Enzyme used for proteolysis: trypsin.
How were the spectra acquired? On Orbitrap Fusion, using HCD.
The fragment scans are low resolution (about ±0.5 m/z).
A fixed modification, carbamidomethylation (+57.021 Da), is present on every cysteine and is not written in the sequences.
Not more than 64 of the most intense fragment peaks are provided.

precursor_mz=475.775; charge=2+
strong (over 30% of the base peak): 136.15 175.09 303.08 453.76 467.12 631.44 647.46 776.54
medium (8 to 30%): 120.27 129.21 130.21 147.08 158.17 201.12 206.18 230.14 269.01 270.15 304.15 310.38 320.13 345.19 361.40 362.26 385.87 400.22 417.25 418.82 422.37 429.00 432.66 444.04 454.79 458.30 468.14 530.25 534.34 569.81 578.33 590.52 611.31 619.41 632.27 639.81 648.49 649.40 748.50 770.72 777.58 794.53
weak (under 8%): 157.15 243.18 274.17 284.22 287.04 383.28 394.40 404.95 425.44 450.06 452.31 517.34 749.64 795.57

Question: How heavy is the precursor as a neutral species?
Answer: 949.535 Da, which is the difference m/z − 1.00728 multiplied by 2.

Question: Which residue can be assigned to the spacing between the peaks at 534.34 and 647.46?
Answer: The step is 113.12; leucine or isoleucine (L/I) has residue mass 113.08 and matches it.

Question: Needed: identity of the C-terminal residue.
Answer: The residue is arginine (R).

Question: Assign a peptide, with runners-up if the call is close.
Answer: YRTLIER
P(correct): 99%

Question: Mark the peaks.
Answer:
175.09,y1
467.12,parent-H2O^2+
631.44,y5
776.54,b6
303.08,b2-NH3
647.46,b5
530.25,y4
632.27,y5 iso1
777.58,b6 iso1
748.50,a6
417.25,y3
534.34,b4
400.22,y3-NH3
320.13,b2
158.17,y1-NH3
304.15,y2
157.15,y1-H2O
517.34,b4-NH3
394.40,y6^2+

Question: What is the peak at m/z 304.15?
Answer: For m/z 304.15, the assignment is y2: the last 2 residues (ER), charge 1+.

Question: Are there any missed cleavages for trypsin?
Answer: Yes, 1; the enzyme did not cut after R2.